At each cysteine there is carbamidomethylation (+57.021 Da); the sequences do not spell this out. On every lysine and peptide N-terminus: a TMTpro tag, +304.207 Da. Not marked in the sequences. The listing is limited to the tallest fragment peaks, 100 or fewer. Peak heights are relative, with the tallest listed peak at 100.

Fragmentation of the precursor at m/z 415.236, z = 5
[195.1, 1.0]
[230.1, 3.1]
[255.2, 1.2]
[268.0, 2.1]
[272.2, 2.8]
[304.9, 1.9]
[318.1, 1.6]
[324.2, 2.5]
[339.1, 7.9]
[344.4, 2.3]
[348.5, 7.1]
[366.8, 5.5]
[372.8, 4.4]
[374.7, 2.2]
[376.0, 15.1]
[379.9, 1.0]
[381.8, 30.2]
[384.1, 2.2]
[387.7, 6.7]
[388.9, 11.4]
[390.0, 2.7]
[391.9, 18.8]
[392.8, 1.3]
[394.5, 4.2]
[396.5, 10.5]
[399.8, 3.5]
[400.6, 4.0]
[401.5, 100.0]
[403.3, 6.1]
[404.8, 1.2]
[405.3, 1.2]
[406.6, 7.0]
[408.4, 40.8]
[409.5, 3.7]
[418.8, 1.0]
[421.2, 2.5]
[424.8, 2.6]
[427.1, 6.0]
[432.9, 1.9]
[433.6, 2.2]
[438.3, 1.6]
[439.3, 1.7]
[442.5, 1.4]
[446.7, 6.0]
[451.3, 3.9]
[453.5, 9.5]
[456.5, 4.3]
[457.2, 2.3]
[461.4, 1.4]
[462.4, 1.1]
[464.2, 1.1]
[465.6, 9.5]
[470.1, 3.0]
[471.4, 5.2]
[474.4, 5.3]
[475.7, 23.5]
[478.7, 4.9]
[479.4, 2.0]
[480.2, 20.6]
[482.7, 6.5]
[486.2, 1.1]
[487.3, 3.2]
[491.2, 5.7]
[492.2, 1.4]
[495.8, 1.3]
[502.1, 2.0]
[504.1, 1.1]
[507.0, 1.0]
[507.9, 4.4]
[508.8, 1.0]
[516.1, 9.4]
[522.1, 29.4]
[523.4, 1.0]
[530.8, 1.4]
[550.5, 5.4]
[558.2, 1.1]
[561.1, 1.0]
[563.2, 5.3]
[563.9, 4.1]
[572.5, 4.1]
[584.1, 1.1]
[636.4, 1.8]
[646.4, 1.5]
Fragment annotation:
- 272.2: y2
- 401.5: y4^2
- 465.6: y5^2
- 516.1: y6^2
- 491.2: b2
- 388.9: b4^2
- 453.5: b5^2
- 381.8: b7^3
- 376.0: b1 or b7-18^3
- 522.1: b6^2 or y10-18^3
- 492.2: b2+i
Proposed peptide: ADREEHTQPKPR (0.99)
Mods: only the fixed ones
Monoisotopic mass: 2071.1420 Da
Matched intensity: 42%
Source protein: LIM domain and actin-binding protein 1 (Lima1, Q9ERG0)
Neutral mass: 2071.144 Da
Order not fixed by the main ion series: A1-D2, R3-E4, P9-K10, P11-R12

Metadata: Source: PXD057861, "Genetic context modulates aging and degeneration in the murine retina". The sample was obtained from Mus musculus. Enzymatic digestion was performed using trypsin. Acquisition details: instrument Orbitrap Eclipse, fragmentation CID. Fragments were measured at unit resolution, so match them within 0.5 m/z.